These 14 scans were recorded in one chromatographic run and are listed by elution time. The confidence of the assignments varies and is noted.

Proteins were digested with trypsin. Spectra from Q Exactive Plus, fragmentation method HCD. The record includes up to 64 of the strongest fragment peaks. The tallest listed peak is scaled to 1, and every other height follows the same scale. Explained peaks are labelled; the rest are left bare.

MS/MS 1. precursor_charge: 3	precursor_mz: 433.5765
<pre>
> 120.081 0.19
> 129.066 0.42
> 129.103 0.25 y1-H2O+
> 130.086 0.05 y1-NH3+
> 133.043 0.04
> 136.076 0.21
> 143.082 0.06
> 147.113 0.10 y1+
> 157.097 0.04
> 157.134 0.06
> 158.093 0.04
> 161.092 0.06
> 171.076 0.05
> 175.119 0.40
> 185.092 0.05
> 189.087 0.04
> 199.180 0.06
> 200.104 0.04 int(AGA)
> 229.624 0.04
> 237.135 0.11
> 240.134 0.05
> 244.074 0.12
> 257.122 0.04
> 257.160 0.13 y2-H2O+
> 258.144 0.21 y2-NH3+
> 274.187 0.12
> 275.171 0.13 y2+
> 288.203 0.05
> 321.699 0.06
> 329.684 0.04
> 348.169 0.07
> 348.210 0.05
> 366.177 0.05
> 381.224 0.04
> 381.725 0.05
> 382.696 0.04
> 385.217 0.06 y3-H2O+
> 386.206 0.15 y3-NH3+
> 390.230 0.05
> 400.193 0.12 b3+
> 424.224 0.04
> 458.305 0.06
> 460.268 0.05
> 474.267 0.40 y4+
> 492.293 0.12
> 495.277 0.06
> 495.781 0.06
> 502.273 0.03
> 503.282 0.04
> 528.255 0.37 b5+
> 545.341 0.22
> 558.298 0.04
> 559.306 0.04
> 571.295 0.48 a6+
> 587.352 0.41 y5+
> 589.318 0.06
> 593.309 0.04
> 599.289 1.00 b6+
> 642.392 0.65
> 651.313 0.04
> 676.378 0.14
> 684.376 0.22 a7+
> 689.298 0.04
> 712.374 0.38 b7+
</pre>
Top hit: [Carbamidomethyl]-RADAGAILAQQK (prob. 65%) or RAD[Carbamidomethyl]AGAILAQQK (prob. 5%) or other (prob. 30%)

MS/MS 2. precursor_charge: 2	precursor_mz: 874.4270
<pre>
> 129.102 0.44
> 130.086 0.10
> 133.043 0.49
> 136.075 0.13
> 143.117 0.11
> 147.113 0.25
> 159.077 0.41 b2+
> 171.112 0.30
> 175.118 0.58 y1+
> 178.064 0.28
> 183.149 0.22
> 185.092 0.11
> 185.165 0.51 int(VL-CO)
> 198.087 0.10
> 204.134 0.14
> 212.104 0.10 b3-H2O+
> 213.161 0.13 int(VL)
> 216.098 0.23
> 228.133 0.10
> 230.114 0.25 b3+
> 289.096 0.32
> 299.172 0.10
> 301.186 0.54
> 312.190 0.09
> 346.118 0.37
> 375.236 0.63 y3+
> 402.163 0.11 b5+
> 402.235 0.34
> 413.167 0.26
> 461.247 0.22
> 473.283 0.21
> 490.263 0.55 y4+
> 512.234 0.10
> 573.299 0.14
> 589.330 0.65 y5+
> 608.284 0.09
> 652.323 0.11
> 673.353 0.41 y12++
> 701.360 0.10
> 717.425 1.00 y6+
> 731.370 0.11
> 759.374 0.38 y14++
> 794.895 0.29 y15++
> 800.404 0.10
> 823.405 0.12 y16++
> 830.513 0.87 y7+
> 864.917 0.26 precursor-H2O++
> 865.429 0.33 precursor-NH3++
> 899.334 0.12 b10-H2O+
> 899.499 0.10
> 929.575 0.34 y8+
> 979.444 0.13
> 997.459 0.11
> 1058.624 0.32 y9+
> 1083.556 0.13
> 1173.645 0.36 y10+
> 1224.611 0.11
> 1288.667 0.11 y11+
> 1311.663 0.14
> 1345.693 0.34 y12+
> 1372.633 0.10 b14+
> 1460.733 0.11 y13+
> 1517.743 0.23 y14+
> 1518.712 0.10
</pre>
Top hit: TGAGDGDDEVLKVDLSR isolated at M+1 (prob. 99%)
Formula: C71H119N21O30
Stretches of unproven order: L15-S16

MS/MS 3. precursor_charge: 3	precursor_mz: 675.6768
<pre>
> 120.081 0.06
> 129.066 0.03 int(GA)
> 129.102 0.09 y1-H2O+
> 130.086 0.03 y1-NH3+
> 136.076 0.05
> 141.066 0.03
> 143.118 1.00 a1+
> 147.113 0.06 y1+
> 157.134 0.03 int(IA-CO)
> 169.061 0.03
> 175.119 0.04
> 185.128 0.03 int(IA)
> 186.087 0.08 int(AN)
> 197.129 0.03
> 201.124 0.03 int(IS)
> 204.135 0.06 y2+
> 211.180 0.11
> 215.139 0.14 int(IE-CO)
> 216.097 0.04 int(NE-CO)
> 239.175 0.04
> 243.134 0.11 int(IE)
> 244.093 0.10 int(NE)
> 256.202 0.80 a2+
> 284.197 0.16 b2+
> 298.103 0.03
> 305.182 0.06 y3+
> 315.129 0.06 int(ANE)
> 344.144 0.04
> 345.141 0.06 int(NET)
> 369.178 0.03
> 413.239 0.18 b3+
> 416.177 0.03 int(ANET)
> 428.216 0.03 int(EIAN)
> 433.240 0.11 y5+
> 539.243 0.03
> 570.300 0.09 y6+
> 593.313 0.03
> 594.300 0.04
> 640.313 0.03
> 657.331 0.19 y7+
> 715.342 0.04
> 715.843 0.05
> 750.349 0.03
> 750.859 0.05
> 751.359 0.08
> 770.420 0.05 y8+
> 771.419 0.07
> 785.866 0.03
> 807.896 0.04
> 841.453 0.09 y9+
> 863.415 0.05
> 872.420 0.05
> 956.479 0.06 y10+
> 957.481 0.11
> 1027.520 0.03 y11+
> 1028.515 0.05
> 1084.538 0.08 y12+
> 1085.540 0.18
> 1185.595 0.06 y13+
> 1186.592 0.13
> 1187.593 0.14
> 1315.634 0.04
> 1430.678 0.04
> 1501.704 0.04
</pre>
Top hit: [Carbamidomethyl]-LIEIANETGADAISHGATGK (prob. 75%) or other (prob. 25%)

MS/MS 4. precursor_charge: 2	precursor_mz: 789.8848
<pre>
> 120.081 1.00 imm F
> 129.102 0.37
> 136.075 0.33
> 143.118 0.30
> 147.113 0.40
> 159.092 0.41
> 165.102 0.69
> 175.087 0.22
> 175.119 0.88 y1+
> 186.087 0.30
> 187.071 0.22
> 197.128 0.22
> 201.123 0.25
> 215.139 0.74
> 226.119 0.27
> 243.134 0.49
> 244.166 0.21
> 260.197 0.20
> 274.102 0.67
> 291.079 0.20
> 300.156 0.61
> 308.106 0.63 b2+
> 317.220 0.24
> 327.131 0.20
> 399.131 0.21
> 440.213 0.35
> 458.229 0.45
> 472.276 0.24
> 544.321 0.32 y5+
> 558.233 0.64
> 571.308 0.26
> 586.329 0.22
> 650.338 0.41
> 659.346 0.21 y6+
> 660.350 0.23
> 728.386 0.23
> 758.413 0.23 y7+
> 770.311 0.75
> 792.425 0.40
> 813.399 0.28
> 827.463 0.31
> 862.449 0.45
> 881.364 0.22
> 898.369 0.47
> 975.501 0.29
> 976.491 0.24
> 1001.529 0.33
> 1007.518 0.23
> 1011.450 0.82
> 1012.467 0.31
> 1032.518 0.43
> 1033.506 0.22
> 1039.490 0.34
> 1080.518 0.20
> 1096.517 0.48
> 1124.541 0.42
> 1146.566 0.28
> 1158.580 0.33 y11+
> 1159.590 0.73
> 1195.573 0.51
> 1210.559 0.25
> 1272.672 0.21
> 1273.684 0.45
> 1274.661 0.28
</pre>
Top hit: FC[Carbamidomethyl]IGTNQVDLNAAR (prob. 90%)
Formula: C66H107N21O22S
Stretches of unproven order: F1-C2, G4-Q7, L10-A13

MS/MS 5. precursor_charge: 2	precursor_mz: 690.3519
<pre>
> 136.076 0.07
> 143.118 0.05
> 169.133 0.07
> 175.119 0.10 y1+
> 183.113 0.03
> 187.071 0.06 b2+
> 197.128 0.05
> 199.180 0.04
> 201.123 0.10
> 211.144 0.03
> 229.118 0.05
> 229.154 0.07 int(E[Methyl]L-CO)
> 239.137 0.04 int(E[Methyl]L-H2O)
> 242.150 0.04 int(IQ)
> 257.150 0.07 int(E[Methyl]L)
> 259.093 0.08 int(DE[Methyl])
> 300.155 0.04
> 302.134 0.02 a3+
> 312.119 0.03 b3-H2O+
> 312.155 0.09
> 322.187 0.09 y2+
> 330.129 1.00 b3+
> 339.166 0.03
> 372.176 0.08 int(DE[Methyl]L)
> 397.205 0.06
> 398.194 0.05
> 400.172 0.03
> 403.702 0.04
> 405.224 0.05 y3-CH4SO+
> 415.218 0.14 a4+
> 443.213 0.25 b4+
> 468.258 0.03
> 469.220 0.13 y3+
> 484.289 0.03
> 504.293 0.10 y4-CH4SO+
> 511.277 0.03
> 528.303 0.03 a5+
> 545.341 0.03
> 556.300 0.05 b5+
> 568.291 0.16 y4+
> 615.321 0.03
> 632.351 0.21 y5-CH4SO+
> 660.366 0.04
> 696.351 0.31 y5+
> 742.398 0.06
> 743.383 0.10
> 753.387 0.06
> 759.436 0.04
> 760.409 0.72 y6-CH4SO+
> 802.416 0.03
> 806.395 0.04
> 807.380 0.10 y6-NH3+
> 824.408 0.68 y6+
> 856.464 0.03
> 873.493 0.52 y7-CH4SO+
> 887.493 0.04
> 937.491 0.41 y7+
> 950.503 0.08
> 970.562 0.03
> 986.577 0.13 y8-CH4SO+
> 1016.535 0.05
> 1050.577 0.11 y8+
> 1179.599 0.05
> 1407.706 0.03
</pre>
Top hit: ADE[Methyl]LIQQVM[Oxidation]FR (prob. 70%) or AD[Methyl]ELIQQVM[Oxidation]FR (prob. 15%)

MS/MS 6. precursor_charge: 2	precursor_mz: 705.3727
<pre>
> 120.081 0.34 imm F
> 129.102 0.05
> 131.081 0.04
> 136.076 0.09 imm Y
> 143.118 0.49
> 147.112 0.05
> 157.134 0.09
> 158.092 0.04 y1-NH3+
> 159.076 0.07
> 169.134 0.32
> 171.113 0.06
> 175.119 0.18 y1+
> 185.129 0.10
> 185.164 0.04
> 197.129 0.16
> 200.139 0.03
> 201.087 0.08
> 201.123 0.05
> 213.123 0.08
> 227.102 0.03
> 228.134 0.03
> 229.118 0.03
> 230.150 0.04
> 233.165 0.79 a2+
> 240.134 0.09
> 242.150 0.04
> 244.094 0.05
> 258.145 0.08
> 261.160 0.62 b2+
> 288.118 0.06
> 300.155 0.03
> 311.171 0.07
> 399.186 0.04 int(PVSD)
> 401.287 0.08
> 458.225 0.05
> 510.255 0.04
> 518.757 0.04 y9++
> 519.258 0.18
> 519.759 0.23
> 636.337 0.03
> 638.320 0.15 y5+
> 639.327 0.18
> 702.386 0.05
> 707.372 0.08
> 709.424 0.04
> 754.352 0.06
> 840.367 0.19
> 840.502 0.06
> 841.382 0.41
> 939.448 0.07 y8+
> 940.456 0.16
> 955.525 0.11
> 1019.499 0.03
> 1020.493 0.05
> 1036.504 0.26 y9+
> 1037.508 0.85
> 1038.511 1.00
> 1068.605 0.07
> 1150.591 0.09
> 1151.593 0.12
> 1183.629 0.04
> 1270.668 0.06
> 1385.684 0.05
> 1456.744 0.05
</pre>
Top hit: FIIPVSDTQAYR (prob. 75%) or other (prob. 25%)

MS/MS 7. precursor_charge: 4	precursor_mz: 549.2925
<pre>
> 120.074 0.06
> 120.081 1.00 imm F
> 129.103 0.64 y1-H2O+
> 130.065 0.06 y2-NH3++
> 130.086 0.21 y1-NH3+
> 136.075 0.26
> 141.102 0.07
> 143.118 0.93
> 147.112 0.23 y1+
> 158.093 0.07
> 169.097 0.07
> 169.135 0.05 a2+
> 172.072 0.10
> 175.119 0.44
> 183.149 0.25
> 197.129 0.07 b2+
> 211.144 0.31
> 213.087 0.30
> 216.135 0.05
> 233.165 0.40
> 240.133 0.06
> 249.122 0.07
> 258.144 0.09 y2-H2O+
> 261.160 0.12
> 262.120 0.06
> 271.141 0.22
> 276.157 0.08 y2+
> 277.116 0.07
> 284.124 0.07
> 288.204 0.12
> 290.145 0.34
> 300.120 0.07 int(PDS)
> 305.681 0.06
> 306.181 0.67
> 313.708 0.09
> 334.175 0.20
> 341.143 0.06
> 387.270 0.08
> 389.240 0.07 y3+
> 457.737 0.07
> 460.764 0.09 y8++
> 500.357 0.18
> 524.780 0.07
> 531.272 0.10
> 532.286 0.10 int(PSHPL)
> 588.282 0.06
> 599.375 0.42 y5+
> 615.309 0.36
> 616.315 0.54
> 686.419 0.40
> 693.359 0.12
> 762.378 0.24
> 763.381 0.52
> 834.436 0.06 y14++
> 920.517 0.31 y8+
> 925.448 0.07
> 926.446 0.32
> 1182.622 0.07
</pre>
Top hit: VPDSKPIFEFNPSHPLIEK (prob. 90%)
Formula: C103H156N24O29
Stretches of unproven order: V1-P2, D3-K5, P6-N11, P12-H14, P15-L16

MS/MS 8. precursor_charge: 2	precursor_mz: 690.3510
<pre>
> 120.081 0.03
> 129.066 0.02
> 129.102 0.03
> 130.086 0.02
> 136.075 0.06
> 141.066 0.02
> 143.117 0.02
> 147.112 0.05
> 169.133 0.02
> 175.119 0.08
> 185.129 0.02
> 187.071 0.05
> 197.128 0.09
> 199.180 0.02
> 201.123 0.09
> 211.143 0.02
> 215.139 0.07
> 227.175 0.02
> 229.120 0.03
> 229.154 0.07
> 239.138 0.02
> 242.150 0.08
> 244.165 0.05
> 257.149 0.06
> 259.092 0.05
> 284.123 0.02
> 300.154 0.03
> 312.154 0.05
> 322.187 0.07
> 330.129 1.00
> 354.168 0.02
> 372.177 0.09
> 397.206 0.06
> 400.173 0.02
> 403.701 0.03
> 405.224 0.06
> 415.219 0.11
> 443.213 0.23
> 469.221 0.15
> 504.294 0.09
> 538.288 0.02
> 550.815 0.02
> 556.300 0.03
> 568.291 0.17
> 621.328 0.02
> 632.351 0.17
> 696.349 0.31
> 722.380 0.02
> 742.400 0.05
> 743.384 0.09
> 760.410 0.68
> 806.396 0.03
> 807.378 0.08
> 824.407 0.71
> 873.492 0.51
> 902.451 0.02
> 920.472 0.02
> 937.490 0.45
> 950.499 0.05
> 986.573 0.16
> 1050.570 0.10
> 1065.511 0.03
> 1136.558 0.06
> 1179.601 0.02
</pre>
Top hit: unknown

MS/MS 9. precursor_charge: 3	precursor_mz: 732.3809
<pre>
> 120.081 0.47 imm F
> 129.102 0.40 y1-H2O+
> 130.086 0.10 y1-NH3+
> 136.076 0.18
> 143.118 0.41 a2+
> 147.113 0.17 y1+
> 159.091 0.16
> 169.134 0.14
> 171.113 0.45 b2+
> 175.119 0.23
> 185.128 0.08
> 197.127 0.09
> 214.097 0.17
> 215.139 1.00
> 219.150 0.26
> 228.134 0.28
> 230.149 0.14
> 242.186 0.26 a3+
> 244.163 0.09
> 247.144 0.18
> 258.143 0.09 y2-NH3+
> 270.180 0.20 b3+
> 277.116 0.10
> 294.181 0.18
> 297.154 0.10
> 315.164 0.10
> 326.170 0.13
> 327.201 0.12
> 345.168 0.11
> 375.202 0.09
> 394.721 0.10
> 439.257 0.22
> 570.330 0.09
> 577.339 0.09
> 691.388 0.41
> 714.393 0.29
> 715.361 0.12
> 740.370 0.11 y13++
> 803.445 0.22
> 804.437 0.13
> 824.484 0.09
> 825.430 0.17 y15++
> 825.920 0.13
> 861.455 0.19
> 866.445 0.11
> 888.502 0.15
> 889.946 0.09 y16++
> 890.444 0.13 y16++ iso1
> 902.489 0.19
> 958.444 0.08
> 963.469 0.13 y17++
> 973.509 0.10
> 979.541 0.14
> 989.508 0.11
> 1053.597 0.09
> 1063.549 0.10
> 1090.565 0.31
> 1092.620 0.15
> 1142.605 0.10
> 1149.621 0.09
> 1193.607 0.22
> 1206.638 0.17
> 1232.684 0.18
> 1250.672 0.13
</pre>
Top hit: VAVFEGLNAGDK[Carbamidomethyl]DFSSIIQK (prob. 20%) or VAVFEGLNAGDKD[Carbamidomethyl]FSSIIQK (prob. 10%) or VAVFEGLNAGD[Carbamidomethyl]KDFSSIIQK (prob. 5%) or other (prob. 65%)

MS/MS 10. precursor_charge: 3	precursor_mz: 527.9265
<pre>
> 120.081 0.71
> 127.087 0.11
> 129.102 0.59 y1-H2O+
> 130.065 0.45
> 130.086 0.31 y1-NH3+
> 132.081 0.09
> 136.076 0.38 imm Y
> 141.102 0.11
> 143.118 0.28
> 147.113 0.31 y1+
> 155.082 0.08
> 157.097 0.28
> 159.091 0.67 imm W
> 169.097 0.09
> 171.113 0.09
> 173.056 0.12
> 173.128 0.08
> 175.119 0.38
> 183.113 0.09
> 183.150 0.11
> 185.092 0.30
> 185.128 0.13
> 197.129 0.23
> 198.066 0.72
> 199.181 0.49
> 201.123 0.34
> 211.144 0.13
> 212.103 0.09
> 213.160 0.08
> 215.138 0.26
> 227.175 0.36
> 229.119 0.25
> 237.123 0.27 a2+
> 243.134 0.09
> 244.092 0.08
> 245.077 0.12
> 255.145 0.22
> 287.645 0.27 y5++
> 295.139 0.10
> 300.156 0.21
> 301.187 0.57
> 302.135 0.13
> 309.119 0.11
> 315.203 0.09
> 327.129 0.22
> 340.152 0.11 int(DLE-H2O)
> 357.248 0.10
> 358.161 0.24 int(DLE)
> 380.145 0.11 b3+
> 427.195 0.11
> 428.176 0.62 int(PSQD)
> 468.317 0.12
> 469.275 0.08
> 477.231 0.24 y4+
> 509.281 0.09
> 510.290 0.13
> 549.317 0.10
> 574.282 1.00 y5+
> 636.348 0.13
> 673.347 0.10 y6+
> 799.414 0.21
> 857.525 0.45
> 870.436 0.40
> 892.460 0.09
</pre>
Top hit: TYDLEVWVPSQDK isolated at M+2 (prob. 85%) or other (prob. 15%)
Formula: C72H106N16O24
Stretches of unproven order: T1-D3, L4-W7, S10-D12

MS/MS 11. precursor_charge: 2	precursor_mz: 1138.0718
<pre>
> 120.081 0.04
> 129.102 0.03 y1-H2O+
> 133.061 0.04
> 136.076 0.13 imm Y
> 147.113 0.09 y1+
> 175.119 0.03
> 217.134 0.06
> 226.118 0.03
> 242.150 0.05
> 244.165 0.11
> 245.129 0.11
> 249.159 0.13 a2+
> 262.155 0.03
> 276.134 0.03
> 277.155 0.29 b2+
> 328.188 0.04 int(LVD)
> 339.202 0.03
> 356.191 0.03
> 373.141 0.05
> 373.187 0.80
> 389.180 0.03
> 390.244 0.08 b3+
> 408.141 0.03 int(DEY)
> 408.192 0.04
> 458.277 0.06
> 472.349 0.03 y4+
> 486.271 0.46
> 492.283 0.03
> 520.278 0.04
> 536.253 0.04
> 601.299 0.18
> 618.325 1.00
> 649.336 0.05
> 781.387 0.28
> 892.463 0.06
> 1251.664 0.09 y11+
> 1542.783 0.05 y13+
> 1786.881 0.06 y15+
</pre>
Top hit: YLLVDEYQDTNASQYLLVK (prob. 90%)
Formula: C104H159N23O34
Stretches of unproven order: Y1-L2, D5-E6, Y7-Q8, D9-Y15, L16-V18

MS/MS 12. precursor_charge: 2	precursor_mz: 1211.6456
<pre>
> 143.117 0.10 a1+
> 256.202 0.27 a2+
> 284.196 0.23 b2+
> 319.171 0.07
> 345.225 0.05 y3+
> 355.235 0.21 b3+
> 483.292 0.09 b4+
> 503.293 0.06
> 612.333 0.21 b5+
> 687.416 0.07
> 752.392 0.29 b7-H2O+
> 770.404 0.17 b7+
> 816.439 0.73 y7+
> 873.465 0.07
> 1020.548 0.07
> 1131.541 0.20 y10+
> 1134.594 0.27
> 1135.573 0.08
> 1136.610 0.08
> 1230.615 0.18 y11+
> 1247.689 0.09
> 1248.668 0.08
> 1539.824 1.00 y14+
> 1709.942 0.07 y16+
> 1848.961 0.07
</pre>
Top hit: [Carbamidomethyl]-LLAQETGLPVIVAEDPLTC[Carbamidomethyl]VAR (prob. 75%) or other (prob. 25%)

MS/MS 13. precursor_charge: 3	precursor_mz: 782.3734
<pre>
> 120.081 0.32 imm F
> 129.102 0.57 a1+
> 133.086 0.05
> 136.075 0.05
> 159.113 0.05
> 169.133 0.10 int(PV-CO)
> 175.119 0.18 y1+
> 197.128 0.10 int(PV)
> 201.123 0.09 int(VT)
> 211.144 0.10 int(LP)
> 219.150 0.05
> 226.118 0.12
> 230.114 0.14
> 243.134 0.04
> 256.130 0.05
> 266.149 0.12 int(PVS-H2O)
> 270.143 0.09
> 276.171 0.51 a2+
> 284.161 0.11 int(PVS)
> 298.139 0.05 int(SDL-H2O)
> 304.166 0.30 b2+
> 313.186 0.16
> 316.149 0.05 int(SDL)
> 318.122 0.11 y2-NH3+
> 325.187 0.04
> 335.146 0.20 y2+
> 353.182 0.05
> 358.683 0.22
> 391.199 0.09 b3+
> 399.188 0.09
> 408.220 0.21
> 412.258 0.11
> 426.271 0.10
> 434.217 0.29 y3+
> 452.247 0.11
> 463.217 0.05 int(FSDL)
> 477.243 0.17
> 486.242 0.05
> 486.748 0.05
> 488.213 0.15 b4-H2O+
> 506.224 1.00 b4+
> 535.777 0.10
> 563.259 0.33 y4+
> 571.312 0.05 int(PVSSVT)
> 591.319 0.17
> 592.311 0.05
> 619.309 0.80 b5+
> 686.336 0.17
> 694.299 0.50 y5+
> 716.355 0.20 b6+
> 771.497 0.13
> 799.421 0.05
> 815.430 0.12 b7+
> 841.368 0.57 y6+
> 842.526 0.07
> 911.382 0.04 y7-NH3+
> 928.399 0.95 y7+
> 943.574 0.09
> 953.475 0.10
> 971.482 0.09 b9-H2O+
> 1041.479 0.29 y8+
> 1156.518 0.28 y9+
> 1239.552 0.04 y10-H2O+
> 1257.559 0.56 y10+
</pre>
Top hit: [Carbamidomethyl]-VFSDLPVSSVTDLSFMEVC[Carbamidomethyl]R (prob. 75%) or other (prob. 25%)

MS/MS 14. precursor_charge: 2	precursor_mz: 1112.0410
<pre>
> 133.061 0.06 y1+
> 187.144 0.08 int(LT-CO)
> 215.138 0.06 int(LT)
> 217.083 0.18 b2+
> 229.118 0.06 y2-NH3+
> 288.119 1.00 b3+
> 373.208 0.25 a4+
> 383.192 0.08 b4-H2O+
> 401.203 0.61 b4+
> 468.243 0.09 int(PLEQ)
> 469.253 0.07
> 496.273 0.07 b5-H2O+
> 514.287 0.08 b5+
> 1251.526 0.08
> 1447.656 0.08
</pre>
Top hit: SEALIPLEQFYNDAGDLTIN (prob. 90%)
Formula: C99H151N23O35
Stretches of unproven order: S1-E2, P6-I19